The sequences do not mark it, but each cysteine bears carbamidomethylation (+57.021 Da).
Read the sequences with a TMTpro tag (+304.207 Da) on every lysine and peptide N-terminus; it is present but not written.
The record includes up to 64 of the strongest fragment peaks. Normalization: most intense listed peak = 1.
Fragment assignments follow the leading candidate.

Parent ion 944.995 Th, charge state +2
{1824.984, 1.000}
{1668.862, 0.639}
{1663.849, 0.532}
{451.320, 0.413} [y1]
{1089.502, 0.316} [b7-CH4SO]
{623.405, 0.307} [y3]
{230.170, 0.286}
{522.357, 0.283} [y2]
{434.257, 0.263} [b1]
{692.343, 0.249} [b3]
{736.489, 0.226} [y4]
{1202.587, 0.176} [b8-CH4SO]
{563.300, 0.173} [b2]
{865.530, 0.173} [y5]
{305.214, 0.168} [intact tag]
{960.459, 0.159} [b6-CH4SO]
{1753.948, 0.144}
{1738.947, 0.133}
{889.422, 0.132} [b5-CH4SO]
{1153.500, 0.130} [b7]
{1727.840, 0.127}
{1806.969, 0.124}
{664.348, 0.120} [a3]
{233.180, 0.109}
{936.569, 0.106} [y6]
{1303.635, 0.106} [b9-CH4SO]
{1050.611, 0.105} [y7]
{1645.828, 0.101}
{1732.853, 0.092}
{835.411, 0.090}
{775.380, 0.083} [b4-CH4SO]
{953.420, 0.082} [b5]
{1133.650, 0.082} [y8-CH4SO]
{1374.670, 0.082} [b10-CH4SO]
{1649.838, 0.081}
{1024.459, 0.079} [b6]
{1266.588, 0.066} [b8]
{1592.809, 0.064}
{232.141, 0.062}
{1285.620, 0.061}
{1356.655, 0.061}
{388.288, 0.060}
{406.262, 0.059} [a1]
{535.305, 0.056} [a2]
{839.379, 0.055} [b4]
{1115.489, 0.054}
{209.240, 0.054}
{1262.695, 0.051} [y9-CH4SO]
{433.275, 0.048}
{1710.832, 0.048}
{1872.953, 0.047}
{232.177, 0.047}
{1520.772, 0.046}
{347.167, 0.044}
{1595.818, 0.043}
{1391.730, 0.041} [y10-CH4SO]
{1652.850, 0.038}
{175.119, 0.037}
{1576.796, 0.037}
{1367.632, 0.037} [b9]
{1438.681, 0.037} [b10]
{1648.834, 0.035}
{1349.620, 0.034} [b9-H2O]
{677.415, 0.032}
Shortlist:
  EEEM[Oxidation]NAELTAK | high, 99%
Mods: oxidation on M4
Theoretical neutral mass: 1887.9745 Da
Matched intensity: 50%
Backbone bonds with an ion: 10 of 10
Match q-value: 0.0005
Measured neutral mass: 1887.975 Da
Peptide ends: one end was not made by the enzyme
Order not fixed by the main ion series: none

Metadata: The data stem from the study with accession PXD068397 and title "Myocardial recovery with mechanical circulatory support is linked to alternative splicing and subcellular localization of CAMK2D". The sample material stems from Homo sapiens. Proteolytic enzyme: trypsin. The measurements were made on Q Exactive HF-X. Multiply charged fragments may be listed at their singly charged m/z, since the data were charge-deconvoluted.